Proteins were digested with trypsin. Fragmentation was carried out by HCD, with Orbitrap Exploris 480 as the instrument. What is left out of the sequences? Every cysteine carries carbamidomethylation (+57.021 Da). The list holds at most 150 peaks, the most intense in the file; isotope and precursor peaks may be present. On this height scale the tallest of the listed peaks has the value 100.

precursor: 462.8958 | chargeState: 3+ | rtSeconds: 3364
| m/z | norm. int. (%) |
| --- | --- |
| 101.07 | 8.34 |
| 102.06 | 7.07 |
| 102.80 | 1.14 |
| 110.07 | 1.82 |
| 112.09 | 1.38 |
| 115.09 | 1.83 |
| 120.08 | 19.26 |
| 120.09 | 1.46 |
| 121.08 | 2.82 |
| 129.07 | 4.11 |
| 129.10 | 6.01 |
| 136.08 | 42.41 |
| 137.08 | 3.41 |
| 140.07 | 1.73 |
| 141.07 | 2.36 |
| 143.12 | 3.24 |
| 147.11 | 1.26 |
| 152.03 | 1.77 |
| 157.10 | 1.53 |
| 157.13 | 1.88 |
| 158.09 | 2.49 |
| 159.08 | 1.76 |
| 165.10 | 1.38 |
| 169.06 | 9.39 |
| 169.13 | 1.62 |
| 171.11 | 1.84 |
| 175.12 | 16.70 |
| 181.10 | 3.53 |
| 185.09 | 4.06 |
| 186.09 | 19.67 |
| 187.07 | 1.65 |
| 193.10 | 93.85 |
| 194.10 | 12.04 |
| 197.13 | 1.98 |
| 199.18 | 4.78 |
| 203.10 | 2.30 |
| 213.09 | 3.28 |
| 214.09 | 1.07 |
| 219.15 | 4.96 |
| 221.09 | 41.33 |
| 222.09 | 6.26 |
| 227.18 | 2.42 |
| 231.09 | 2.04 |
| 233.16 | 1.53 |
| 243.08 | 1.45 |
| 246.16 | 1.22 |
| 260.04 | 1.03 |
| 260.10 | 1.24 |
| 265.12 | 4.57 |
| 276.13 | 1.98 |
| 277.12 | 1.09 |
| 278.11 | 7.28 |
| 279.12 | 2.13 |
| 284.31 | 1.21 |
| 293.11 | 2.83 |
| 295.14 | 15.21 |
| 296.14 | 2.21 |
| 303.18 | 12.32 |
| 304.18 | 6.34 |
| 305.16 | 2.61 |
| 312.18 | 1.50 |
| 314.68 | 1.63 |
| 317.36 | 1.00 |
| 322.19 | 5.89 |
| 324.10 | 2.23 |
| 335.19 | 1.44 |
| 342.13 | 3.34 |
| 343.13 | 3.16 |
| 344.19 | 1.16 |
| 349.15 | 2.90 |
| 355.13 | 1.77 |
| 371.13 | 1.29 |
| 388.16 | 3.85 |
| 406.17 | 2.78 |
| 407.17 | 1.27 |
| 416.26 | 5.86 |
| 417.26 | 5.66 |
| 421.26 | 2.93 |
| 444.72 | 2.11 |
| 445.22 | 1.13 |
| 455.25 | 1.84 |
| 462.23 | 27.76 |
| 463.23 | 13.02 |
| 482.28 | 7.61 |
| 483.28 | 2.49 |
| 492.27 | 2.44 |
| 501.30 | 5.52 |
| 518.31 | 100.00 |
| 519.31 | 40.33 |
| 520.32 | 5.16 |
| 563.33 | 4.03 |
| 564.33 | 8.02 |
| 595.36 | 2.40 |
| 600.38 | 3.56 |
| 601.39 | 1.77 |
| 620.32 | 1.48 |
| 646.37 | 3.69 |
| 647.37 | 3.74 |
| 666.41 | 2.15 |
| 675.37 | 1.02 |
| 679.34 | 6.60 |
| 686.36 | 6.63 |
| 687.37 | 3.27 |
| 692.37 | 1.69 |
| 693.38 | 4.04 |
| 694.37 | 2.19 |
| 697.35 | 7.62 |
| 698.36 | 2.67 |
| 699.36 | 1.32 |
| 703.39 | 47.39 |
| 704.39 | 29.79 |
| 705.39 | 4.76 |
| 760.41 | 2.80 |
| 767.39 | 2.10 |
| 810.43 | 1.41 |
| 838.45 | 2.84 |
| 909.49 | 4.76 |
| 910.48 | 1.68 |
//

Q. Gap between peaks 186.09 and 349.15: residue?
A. Difference 163.06, in line with tyrosine (Y) (residue mass 163.06).

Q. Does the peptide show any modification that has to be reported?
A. No modification to report.

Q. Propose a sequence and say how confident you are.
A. GQYEAGDALGLHR, firm, 99%

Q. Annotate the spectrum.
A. y1 at 175.12, y2 at 312.18, y4 at 482.28, y5 at 595.36, y6 at 666.41, y8 at 838.45, y9 at 909.49, y9++ at 455.25, b2 at 186.09, b3 at 349.15, b2-NH3 at 169.06, a2 at 158.09, imm(Q) at 101.07, imm(E) at 102.06, imm(H) at 110.07, imm(R-NH3) at 112.09, imm(Y) at 136.08, imm(Y) M+1 at 137.08, y4 M+1 at 483.28
Another precursor seems to contribute: GYGQPVFR (2+, m/z 462.24): b2 at 221.09, b3 at 278.11, y2 at 322.19, b4 at 406.17, y3 at 421.26, y4 at 518.31, y5 at 646.37, y6 at 703.39